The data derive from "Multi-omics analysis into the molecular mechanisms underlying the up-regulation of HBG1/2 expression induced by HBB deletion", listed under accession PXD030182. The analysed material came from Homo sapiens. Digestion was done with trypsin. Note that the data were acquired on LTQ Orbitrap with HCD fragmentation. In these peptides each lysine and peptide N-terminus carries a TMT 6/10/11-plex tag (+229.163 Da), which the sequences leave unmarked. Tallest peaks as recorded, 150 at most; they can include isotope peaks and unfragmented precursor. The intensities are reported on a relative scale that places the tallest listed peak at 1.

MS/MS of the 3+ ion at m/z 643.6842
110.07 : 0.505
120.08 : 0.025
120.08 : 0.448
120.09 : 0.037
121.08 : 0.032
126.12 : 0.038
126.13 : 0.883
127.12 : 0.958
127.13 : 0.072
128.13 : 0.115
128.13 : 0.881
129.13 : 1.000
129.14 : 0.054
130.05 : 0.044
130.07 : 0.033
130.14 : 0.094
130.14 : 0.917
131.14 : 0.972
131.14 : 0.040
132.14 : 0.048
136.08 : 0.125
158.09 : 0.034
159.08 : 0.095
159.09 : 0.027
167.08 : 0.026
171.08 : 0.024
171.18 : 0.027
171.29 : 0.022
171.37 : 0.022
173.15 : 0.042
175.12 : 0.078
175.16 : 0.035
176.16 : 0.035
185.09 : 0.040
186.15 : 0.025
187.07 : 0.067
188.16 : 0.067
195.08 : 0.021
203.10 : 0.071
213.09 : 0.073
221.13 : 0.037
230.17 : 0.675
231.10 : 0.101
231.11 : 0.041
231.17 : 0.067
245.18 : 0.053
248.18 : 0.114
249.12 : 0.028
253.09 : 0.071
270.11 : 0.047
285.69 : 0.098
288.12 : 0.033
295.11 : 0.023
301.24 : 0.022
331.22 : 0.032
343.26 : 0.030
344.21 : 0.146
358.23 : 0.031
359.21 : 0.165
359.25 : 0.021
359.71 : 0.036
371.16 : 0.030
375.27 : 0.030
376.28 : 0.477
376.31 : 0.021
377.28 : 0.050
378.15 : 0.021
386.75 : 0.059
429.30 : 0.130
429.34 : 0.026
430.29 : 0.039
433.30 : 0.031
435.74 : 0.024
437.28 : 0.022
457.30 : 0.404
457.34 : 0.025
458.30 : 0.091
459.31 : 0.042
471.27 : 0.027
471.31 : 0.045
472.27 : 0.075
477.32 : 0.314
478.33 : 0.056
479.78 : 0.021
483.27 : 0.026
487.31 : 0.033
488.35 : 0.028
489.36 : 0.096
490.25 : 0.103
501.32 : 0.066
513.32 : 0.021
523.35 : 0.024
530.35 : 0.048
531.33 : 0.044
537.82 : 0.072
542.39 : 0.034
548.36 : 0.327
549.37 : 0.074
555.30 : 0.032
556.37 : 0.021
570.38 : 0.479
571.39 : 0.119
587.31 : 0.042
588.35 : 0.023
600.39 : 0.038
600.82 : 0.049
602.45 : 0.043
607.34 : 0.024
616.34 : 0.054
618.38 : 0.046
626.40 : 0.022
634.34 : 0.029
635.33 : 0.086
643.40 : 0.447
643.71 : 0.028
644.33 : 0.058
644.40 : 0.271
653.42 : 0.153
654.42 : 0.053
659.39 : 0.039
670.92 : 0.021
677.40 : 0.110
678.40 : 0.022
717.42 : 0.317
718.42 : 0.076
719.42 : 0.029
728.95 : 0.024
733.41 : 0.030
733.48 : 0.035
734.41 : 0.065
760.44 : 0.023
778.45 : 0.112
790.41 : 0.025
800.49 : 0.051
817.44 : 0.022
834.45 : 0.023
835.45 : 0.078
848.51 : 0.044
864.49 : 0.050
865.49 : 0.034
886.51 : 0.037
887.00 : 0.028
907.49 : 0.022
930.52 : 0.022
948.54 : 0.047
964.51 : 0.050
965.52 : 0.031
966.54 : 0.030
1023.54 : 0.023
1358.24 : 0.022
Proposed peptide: NILM[+15.9949]FTGETEATK
ID confidence: 99%
Alternatives: none
Modifications: oxidation on M4 | Cleavages seen: 12 of 12 | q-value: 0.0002 | Protein: RNA polymerase-associated protein CTR9 homolog (CTR9, Q6PD62) | Location: 887-899 | Protein's organism: Homo sapiens | Observed mass: 1928.031 Da
Matched peaks:
  376.28 y1 +K
  477.32 y2 +T
  548.36 y3 +A
  677.40 y4 +E
  778.45 y5 +T
  907.49 y6 +E
  964.51 y7 +G
  344.21 b1 +N
  457.30 b2 +I
  570.38 b3 +L
  717.42 b4 +M[+15.9949]
  864.49 b5 +F
  359.25 y1-NH3
  459.31 y2-H2O
  530.35 y3-H2O
  531.33 y3-NH3
  659.39 y4-H2O
  760.44 y5-H2O
  653.42 b4-CH4SO
  800.49 b5-CH4SO
  429.30 a2
  542.39 a3
  159.08 int(TG)
  187.07 int(GE)
  203.10 int(ET-CO)
  213.09 int(ET-H2O)
  221.13 int(FT-CO)
  231.10 int(ET)
  231.11 int(FT-H2O)
  249.12 int(FT)
  270.11 int(TGE-H2O)
  288.12 int(TGE)
  295.11 int(M[+15.9949]F)
  120.08 imm F
  230.17 intact tag
  126.12 reporter ion
  126.13 reporter ion
  127.12 reporter ion
  127.13 reporter ion
  128.13 reporter ion
  128.13 reporter ion
  129.13 reporter ion
  129.14 reporter ion
  130.14 reporter ion
  130.14 reporter ion
  131.14 reporter ion
  131.14 reporter ion
  121.08 imm F 13C
  132.14 reporter ion 13C
  231.17 intact tag 13C
  377.28 y1 13C
  458.30 b2 13C
  478.33 y2 13C
  549.37 y3 13C
  571.39 b3 13C
  654.42 b4-CH4SO 13C
  678.40 y4 13C
  718.42 b4 13C
  719.42 b4 13C2
  865.49 b5 13C
  965.52 y7 13C